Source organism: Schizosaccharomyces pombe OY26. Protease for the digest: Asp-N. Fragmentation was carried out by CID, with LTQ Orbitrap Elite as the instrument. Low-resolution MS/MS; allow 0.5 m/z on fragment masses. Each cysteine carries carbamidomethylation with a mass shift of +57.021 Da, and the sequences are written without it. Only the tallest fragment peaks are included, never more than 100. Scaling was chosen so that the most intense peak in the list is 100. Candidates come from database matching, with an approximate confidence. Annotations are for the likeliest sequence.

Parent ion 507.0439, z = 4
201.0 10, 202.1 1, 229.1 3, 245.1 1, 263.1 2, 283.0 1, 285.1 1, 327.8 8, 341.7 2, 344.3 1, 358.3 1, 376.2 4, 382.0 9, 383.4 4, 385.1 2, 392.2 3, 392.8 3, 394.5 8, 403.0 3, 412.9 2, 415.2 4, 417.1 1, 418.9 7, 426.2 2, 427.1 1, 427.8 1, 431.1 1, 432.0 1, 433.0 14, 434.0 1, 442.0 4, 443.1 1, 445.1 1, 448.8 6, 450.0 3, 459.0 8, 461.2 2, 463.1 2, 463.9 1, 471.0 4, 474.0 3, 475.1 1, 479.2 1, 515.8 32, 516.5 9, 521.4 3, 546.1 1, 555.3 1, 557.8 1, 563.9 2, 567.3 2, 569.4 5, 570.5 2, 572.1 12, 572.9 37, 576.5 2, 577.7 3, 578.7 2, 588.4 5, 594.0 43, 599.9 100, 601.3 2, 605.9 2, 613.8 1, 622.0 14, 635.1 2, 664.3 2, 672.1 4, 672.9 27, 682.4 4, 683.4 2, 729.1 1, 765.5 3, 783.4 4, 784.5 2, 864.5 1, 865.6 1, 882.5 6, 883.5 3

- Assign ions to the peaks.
  201.0 -> a(2); 382.0 -> y(10)+++; 433.0 -> b(8)-H2O++; 515.8 -> y(9)++; 572.1 -> y(10)++; 594.0 -> b(16)+++ or y(16)-H2O+++; 599.9 -> y(16)+++; 622.0 -> y(11)++; 765.5 -> b(7)-H2O; 783.4 -> b(7); 784.5 -> b(7) 13C; 882.5 -> b(8); 883.5 -> b(8) 13C

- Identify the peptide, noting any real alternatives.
  DIARILTVINESNRLAAR
Est. probability: 99%